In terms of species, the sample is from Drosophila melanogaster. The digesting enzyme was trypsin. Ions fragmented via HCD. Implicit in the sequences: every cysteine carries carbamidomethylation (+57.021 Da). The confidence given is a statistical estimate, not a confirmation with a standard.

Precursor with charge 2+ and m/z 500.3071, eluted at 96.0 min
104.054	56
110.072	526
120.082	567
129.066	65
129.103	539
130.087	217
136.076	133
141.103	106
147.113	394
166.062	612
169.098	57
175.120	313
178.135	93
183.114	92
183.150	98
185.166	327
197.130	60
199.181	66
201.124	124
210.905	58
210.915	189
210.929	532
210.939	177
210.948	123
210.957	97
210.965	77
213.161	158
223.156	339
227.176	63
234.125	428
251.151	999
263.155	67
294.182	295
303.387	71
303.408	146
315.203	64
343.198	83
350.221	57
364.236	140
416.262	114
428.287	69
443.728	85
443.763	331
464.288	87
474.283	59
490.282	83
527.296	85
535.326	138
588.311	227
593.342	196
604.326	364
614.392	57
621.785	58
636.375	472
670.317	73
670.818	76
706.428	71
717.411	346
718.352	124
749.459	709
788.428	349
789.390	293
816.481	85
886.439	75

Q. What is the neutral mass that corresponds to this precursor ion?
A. 998.600 Da, where the mass equals 2 times (m/z − 1.00728).

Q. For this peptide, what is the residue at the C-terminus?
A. That is lysine (K).

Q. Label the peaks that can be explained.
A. 147.113 y1+ +K, 294.182 y2+ +F, 464.288 y4+ +GL, 535.326 y5+ +A, 636.375 y6+ +T, 749.459 y7+ +L, 443.763 y8++ +H, 251.151 b2+ +IH, 364.236 b3+ +L, 593.342 b6+ +TAG, 706.428 b7+ +L, 129.103 y1-H2O+, 130.087 y1-NH3+, 223.156 a2+, 129.066 int. AG, 343.198 int. LTAG, 110.072 Imm-H, 120.082 Imm-F

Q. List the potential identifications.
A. IHLTAGLFK (0.99)

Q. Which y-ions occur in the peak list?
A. y1, y2, y4, y5, y6, y7 and y8.

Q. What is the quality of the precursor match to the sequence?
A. Taking 500.3029 as the calculated m/z, the error equals +8.3 ppm.

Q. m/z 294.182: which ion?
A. The signal at m/z 294.182 corresponds to y2+, namely the last 2 residues (FK), charge 1+.